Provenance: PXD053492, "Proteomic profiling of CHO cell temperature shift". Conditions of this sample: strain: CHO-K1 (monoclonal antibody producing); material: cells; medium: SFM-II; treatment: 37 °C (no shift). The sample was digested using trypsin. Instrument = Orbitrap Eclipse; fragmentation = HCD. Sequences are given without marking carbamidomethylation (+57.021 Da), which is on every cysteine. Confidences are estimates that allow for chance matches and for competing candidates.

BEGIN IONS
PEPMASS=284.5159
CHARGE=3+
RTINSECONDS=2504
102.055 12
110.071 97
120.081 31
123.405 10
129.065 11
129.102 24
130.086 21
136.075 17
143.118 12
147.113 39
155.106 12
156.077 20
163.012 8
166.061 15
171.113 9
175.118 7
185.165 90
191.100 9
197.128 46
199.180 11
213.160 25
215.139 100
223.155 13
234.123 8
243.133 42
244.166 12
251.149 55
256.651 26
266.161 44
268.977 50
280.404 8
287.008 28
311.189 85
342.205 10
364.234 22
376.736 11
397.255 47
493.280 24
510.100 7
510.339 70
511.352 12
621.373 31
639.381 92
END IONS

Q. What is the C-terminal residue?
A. Lysine, i.e. K.

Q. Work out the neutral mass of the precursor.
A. 850.526 Da = 3 × (m/z − 1.00728).

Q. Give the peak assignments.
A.
102.055	immonium E
110.071	immonium H
129.102	y_1-18
130.086	y_1-17
147.113	y_1
185.165	a_2
213.160	b_2
215.139	internal IE-28
223.155	internal LH-28
243.133	internal IE
251.149	internal LH
266.161	y_2-18
311.189	y_5-18^2
342.205	b_3
364.234	internal ILH
376.736	y_6^2
397.255	y_3
493.280	internal EILH
510.339	y_4
621.373	y_5-18
639.381	y_5

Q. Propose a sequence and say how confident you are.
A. VIEILHK, confident, 99%